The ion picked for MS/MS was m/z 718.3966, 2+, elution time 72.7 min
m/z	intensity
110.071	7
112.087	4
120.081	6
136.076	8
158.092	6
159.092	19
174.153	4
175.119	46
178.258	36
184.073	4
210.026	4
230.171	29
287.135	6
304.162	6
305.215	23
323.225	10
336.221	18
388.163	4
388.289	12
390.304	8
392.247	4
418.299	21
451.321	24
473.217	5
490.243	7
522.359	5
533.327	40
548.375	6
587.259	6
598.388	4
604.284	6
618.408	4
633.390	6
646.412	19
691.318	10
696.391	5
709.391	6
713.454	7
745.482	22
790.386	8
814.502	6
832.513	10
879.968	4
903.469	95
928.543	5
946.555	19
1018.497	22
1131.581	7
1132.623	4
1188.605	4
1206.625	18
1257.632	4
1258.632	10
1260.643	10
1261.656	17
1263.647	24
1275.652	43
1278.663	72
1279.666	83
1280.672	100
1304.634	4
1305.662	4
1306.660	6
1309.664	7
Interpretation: (tmtpro)-LDLVSNWER
Reliability: 0.99
Mods: a TMTpro tag on the N-terminus; Calculated monoisotopic mass: 1434.7792 Da; Backbone bonds with an ion: 8 of 8; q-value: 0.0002; Protein: Spectrin alpha chain, erythrocytic 1 (Spta1, P08032); Residues: 344-352; Taxon: Mus musculus; Neutral mass: 1434.779 Da; Stretches of unproven order: none
Interpreted peaks:
110.071	7	unassigned
112.087	4	immonium R-17
120.081	6	unassigned
136.076	8	unassigned
158.092	6	y1-17
159.092	19	immonium W
174.153	4	unassigned
175.119	46	y1
178.258	36	unassigned
184.073	4	unassigned
210.026	4	unassigned
230.171	29	unassigned
287.135	6	y2-17
304.162	6	y2
305.215	23	intact tag
323.225	10	unassigned
336.221	18	unassigned
388.163	4	int(SNW)
388.289	12	unassigned
390.304	8	a1
392.247	4	unassigned
418.299	21	b1
451.321	24	unassigned
473.217	5	y3-17
490.243	7	y3
522.359	5	unassigned
533.327	40	b2
548.375	6	unassigned
587.259	6	y4-17
598.388	4	unassigned
604.284	6	y4
618.408	4	unassigned
633.390	6	unassigned
646.412	19	b3
691.318	10	y5
696.391	5	unassigned
709.391	6	precursor-18^2
713.454	7	unassigned
745.482	22	b4
790.386	8	y6
814.502	6	b5-18
832.513	10	b5
879.968	4	unassigned
903.469	95	y7
928.543	5	b6-18
946.555	19	b6
1018.497	22	y8
1131.581	7	unassigned
1132.623	4	unassigned
1188.605	4	unassigned
1206.625	18	unassigned
1257.632	4	unassigned
1258.632	10	unassigned
1260.643	10	unassigned
1261.656	17	unassigned
1263.647	24	unassigned
1275.652	43	unassigned
1278.663	72	unassigned
1279.666	83	unassigned
1280.672	100	unassigned
1304.634	4	unassigned
1305.662	4	unassigned
1306.660	6	unassigned
1309.664	7	unassigned

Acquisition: The specimen is from Mus musculus. Conditions of this sample: material: heart. Proteins were cut into peptides with trypsin. Acquisition: HCD on Orbitrap Fusion Lumos.